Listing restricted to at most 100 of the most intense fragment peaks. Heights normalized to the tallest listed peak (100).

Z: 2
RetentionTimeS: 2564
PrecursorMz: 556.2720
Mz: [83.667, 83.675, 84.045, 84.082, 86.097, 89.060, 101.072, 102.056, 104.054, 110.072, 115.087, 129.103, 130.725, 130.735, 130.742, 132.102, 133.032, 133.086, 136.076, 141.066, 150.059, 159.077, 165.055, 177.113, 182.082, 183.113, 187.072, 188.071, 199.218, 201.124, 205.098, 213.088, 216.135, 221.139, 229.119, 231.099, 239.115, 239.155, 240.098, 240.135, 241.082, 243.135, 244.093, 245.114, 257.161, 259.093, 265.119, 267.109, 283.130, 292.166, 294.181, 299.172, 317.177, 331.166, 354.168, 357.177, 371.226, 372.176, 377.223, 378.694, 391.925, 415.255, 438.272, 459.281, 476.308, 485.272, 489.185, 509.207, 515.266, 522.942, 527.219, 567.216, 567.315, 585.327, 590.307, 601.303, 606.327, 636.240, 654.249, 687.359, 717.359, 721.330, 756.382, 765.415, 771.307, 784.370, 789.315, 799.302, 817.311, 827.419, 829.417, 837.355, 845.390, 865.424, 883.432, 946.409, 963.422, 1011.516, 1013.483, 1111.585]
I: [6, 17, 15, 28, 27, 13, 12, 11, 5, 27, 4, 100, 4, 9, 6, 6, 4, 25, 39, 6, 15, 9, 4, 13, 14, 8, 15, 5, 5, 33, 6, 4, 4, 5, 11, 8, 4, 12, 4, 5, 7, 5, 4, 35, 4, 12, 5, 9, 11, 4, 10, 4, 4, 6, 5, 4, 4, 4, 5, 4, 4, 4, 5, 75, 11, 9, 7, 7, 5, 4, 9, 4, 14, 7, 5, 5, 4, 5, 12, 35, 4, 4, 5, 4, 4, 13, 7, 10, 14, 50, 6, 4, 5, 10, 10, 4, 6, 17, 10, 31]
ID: EVKVEPM[Oxidation]TY
Reliability: 0.95
Mass error: +2.5 ppm
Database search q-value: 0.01
Taxon: Homo sapiens
Precursor neutral mass: 1110.529 Da
Matched peaks: E-H2O immonium = 84.045 | K-NH3 immonium = 84.082 | a1 = 102.056 | M immonium = 104.054 | Y immonium = 136.076 | y1 = 182.082 | a2 = 201.124 | b2 = 229.119 | y2-H2O = 265.119 | y2 = 283.130 | b4-H2O = 438.272 | y4-H2O = 509.207 | y4 = 527.219 | b5-H2O = 567.315 | b5 = 585.327 | b7-CH4SO = 765.415 | b7 = 829.417 | y7-H2O = 865.424 | y7 = 883.432

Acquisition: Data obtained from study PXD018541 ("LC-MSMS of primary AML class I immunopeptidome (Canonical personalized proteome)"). Sample source (organism): Homo sapiens. Conditions of this sample: material: xenograft tumor from NSG mouse; clinical group: acute myeloid leukemia; extract: MHC class I peptides. Proteolytic digestion was not part of the sample preparation. Note that the instrument was Q Exactive HF.